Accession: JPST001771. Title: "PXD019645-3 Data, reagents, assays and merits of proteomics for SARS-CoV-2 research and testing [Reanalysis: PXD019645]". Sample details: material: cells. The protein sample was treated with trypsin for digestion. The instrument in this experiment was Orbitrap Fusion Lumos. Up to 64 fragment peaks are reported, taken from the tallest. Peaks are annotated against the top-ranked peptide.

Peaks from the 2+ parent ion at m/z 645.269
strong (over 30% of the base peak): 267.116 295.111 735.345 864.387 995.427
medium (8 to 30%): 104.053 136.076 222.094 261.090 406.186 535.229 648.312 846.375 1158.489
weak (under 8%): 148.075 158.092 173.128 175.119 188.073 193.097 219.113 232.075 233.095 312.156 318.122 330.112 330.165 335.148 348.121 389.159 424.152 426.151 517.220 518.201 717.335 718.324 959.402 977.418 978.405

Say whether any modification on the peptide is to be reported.
Yes, the peptide is modified: carbamidomethylation on C9.

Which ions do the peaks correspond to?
{"175.119": "y1 +R", "335.148": "y2 +C[+57.0215]", "406.186": "y3 +A", "535.229": "y4 +E", "648.312": "y5 +L", "735.345": "y6 +S", "864.387": "y7 +E", "995.427": "y8 +M", "1158.489": "y9 +Y", "295.111": "b2 +MY", "426.151": "b3 +M", "158.092": "y1-NH3", "318.122": "y2-NH3", "389.159": "y3-NH3", "517.220": "y4-H2O", "518.201": "y4-NH3", "717.335": "y6-H2O", "718.324": "y6-NH3", "846.375": "y7-H2O", "977.418": "y8-H2O", "978.405": "y8-NH3", "267.116": "a2", "232.075": "internal AC[+57.0215]", "233.095": "internal ME-CO", "261.090": "internal ME", "312.156": "internal ESL-H2O", "330.112": "internal MES-H2O", "330.165": "internal ESL", "348.121": "internal MES", "424.152": "internal YME", "104.053": "immonium M", "136.076": "immonium Y"}

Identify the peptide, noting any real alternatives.
MYMESLEAC[+57.0215]R
How sure: secure, 99%
Other candidates: none found

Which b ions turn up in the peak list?
b2 and b3.

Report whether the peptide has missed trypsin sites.
None.

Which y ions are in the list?
y1, y2, y3, y4, y5, y6, y7, y8 and y9.

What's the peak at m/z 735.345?
The signal at m/z 735.345 corresponds to y6, namely the last 6 residues (SLEACR), charge 1+.